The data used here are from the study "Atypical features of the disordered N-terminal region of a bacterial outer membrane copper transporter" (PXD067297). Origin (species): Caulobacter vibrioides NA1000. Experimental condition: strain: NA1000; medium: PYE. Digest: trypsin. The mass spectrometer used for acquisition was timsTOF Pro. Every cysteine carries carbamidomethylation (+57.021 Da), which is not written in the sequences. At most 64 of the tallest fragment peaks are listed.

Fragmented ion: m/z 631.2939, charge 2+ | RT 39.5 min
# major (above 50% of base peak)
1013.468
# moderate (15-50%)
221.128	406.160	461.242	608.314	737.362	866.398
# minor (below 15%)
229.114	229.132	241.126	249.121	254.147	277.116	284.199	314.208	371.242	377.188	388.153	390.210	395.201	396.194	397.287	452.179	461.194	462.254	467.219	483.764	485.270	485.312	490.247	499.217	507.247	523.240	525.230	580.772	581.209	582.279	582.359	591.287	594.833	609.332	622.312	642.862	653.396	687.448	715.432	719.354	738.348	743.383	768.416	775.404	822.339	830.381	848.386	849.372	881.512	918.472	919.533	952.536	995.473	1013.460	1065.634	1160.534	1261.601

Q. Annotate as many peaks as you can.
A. 390.210 y3 +NTR, 461.242 y4 +A, 608.314 y5 +F, 737.362 y6 +E, 866.398 y7 +E, 1013.468 y8 +F, 507.247 y8(2+), 1160.534 y9 +F, 580.772 y9(2+), 249.121 b2 +TF, 396.194 b3 +F, 525.230 b4 +E, 591.287 y5-NH3, 719.354 y6-H2O, 848.386 y7-H2O, 849.372 y7-NH3, 995.473 y8-H2O, 221.128 a2, 277.116 int(FE), 388.153 int(FEE-H2O), 406.160 int(FEE)

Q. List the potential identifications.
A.
1) TFFEEFANTR 99%

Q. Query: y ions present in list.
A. y3, y4, y5, y6, y7, y8 and y9.